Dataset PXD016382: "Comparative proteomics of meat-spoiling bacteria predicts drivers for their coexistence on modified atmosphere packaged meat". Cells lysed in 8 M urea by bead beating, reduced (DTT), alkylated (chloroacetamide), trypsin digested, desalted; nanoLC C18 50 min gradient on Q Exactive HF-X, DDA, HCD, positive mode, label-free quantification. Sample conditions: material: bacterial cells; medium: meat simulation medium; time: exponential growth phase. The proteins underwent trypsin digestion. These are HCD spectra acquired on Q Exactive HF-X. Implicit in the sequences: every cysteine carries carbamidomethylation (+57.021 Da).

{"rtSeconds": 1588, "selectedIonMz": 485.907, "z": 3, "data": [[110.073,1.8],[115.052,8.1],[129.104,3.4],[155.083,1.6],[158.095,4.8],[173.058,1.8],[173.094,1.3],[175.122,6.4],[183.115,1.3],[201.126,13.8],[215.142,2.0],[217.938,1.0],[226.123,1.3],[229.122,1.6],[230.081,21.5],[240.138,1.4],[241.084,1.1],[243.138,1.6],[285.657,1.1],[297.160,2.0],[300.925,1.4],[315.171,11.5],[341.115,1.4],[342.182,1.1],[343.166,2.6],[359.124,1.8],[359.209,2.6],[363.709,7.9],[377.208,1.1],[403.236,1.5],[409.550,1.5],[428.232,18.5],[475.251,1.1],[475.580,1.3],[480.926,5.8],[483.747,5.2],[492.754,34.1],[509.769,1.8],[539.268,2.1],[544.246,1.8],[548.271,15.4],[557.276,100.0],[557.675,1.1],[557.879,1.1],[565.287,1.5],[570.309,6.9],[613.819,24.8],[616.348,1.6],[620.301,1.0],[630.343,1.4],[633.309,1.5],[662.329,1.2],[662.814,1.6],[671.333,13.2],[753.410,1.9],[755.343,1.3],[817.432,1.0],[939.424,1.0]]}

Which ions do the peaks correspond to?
{"175.122": "y1", "359.209": "y3", "570.309": "y5", "285.657": "y5(2+)", "363.709": "y6(2+)", "428.232": "y7(2+)", "492.754": "y8(2+)", "557.276": "y9(2+)", "613.819": "y10(2+)", "409.550": "y10(3+)", "671.333": "y11(2+)", "115.052": "b2", "230.081": "b3", "343.166": "b4", "158.095": "y1-NH3", "342.182": "y3-NH3", "483.747": "y8-H2O(2+)", "548.271": "y9-H2O(2+)", "662.329": "y11-H2O(2+)", "662.814": "y11-NH3(2+)", "315.171": "a4", "173.058": "int. GD", "201.126": "int. DI-CO", "215.142": "int. IE-CO", "229.122": "int. DI", "243.138": "int. IE", "544.246": "int. EEER"}

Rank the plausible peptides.
GGDIEEERPNPSR
Certainty: 99%